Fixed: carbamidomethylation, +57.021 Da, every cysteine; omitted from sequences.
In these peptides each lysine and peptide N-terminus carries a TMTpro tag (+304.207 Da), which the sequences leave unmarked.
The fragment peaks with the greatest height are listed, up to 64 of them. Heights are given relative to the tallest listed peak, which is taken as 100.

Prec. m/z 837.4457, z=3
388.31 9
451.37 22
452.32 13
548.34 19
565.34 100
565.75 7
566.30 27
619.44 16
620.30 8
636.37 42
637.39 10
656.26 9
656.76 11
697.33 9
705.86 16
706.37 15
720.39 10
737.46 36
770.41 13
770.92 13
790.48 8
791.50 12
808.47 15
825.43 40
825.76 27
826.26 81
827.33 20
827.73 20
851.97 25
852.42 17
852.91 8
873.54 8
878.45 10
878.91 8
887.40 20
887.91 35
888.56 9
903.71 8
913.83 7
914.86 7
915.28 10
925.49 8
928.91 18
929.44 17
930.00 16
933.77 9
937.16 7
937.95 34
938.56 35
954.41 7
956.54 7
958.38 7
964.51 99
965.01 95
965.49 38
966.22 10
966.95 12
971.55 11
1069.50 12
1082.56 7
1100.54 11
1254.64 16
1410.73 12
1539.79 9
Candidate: FTGSQPFGQGVEYATANK
Confidence: 0.99
Also possible: none in contention
Modifications: only the fixed ones
Monoisotopic mass: 2509.3098 Da
Precursor mass error: +2.2 ppm
Explained intensity: 52%
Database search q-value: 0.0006
Precursor neutral mass: 2509.315 Da
Fragment assignments:
- 451.37: y1
- 548.34: y2-NH3
- 565.34: y2
- 636.37: y3
- 637.39: y3 iso1
- 656.76: b10^2
- 697.33: b4
- 705.86: b11^2
- 720.39: y4-NH3
- 737.46: y4
- 770.41: b12^2
- 790.48: y5-H2O
- 791.50: y5-NH3
- 808.47: y5
- 825.43: b5
- 851.97: b13^2
- 878.45: b14-H2O^2
- 887.91: b14^2
- 928.91: b15-H2O^2
- 937.95: b15^2
- 954.41: y6-NH3
- 964.51: b16-H2O^2
- 971.55: y6
- 1069.50: b7
- 1082.56: y7-H2O
- 1100.54: y7
- 1254.64: b9
- 1410.73: b11
- 1539.79: b12

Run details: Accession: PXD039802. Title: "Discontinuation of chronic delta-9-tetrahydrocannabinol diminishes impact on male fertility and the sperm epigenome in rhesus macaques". Organism(s): Macaca mulatta. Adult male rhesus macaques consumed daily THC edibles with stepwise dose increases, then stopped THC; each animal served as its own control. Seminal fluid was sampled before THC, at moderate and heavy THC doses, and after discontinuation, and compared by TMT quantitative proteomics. Experimental condition: run type: fraction series; material: seminal fluid; mixed conditions: pre-THC, moderate THC, heavy THC and post-discontinuation samples plus pooled reference. Digest: trypsin. Recorded on Orbitrap Fusion. Fragment masses are of low resolution, good to about 0.5 m/z.